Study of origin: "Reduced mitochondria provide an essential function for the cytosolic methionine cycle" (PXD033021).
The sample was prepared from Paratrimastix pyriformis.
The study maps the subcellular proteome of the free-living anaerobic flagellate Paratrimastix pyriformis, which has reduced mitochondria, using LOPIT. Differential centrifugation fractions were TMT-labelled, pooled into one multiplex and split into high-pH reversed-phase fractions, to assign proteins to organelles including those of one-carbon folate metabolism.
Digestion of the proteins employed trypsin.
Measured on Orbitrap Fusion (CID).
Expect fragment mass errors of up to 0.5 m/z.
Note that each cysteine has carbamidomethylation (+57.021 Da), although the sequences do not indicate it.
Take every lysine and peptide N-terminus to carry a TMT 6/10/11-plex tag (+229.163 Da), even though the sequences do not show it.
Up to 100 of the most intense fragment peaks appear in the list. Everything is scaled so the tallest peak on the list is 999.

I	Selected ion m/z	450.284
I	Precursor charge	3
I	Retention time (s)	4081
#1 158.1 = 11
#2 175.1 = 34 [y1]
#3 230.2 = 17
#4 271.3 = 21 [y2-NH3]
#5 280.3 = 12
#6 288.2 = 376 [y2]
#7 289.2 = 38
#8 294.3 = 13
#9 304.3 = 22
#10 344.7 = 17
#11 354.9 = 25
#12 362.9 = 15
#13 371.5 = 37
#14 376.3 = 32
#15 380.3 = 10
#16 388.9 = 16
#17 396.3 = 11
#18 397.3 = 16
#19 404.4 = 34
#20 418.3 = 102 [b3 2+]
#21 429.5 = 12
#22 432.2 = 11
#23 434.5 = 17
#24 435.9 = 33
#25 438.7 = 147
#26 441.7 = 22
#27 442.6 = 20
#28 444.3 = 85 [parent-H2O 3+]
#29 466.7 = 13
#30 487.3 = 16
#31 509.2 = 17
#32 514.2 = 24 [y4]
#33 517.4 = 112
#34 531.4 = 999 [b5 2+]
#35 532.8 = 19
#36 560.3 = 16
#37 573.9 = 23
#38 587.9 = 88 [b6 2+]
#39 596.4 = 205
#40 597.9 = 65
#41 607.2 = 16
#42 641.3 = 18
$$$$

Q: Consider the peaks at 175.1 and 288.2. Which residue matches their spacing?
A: The gap amounts to 113.1; the matching residue is leucine or isoleucine (L/I) at residue mass 113.1.

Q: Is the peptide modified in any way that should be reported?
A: None to report.

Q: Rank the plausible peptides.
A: KTFPELR, probability 99%

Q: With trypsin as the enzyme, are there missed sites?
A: Yes; the enzyme missed 1, after K1.

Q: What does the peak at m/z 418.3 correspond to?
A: The signal at m/z 418.3 corresponds to b3 2+, namely the first 3 residues (KTF), charge 2+.